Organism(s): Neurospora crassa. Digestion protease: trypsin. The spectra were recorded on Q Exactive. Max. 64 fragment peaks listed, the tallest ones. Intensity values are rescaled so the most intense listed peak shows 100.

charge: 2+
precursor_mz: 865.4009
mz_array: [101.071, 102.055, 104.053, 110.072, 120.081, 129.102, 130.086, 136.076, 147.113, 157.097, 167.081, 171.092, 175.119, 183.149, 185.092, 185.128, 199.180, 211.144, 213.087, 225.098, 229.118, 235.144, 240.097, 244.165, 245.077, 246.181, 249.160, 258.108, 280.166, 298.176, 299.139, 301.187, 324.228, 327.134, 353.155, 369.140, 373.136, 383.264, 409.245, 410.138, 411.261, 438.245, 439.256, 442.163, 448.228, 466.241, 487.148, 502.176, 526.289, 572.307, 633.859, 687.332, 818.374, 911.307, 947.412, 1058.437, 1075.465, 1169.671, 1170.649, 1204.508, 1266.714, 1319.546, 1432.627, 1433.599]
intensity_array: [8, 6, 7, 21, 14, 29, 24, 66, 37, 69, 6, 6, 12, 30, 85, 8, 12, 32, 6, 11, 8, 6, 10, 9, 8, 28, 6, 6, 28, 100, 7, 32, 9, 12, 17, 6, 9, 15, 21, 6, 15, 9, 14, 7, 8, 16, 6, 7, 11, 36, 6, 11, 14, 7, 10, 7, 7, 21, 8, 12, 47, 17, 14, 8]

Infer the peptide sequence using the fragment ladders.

With a charge of 2+, the precursor at m/z 865.4009 amounts to 1728.787 Da as a neutral molecule.

Beginning at water plus a proton (19.018), read the y ions from the C-terminus:
y1 147.113: +128.095 = K
y2 246.181: +99.068 = V
y3 409.245: +163.064 = Y
y4 572.307: +163.062 = Y
y5 687.332: +115.025 = D
y6 818.374: +131.042 = M
y7 947.412: +129.038 = E
y8 1075.465: +128.053 = Q
y9 1204.508: +129.043 = E
y10 1319.546: +115.038 = D
y11 1432.627: +113.081 = L/I
Last y -> MH+ (whole peptide): 297.17 = unidentified residues

The b series is read from the N-terminus and starts from a proton (1.007):
b2 185.092: +184.085 = tentatively P + S, order unknown
b3 298.176: +113.084 = L/I
b4 411.261: +113.085 = L/I
b5 526.289: +115.028 = D

Sequence with mass gaps: [184.085]LLDEQEMDYYVK. Mass does not tell L from I, so L stands for either.

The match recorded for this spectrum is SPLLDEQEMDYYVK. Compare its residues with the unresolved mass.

SP weighs 184.085, for the gap of 184.085.
The peptide's calculated mass is 1728.792 Da.

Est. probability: 99%
Annotation: 101.071 is imm. Q, 102.055 is imm. E, 104.053 is imm. M, 129.102 is y1-18, 130.086 is y1-17, 136.076 is imm. Y, 147.113 is y1, 157.097 is a2, 167.081 is b2-18, 183.149 is internal-PL-28, 185.092 is b2, 211.144 is internal-PL, 229.118 is internal-LD, 240.097 is internal-EQ-18, 245.077 is internal-DE, 246.181 is y2, 258.108 is internal-EQ, 280.166 is b3-18, 298.176 is b3, 299.139 is internal-YY-28, 324.228 is internal-PLL, 327.134 is internal-YY, 373.136 is internal-DEQ, 383.264 is a4, 409.245 is y3, 410.138 is internal-MDY, 411.261 is b4, 439.256 is internal-PLLD, 442.163 is internal-DYY, 502.176 is internal-DEQE, 526.289 is b5, 572.307 is y4, 687.332 is y5, 818.374 is y6, 947.412 is y7, 1058.437 is y8-17, 1075.465 is y8, 1204.508 is y9, 1319.546 is y10, 1432.627 is y11